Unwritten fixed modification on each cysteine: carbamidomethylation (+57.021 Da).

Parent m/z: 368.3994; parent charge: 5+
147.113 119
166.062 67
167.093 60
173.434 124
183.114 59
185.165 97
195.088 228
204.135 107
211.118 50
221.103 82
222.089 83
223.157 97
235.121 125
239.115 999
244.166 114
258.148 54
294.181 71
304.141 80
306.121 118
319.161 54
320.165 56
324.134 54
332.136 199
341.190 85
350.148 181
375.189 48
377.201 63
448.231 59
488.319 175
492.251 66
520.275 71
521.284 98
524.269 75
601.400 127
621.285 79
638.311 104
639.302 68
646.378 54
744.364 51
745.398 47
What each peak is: 147.11 y1 +K; 204.14 y2 +G; 341.19 y3 +H; 375.19 y7 2+; 258.15 b2 +[Acetyl]-SK; 492.25 b4 +PH
Candidate peptides:
1) [Acetyl]-SKPHVNIGTIGHVDHGK: 0.35
Measured neutral mass: 1836.961 Da

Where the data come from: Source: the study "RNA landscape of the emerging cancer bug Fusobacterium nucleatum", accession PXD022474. The sample comes from Fusobacterium nucleatum subsp. nucleatum ATCC 23726. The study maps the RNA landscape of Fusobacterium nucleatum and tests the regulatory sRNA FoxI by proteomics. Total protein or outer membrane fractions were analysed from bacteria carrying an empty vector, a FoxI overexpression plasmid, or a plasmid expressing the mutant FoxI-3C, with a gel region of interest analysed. Conditions of this sample: strain: ATCC 23726. Proteins were digested with trypsin. Tandem mass spectra were obtained on Orbitrap Fusion by means of HCD fragmentation.